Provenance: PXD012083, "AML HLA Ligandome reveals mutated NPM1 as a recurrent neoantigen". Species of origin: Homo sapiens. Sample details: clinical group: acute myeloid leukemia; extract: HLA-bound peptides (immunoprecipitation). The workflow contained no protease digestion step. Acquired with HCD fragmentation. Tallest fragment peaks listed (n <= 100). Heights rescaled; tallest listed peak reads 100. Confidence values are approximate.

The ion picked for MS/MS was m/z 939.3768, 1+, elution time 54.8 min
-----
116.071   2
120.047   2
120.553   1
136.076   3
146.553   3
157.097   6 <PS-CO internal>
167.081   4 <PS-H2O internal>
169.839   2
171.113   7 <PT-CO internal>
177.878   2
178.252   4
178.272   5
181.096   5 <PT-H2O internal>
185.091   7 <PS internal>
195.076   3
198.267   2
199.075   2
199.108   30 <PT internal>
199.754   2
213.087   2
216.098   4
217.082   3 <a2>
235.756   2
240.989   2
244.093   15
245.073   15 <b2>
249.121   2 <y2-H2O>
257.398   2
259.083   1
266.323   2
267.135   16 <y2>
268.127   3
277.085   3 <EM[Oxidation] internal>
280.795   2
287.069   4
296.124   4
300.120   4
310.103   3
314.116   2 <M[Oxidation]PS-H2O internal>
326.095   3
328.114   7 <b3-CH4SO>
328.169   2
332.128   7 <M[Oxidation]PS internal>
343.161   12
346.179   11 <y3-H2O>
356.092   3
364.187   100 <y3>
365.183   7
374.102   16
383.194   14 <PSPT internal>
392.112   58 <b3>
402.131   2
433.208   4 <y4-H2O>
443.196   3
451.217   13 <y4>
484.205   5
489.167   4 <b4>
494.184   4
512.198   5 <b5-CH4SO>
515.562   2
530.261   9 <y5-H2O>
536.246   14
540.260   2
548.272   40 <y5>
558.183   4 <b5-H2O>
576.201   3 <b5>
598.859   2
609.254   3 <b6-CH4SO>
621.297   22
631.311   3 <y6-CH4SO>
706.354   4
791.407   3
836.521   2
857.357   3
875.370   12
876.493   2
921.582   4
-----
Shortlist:
#1 DEM[Oxidation]PSPTF (confidence 99%)
Mods: oxidation on M3
Chemical formula: C40H58N8O16S
Calculated monoisotopic mass: 938.3691 Da
Explained intensity: 65%
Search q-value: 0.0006
Taxon: Homo sapiens
Residues the ladder does not order: D1-E2, T7-F8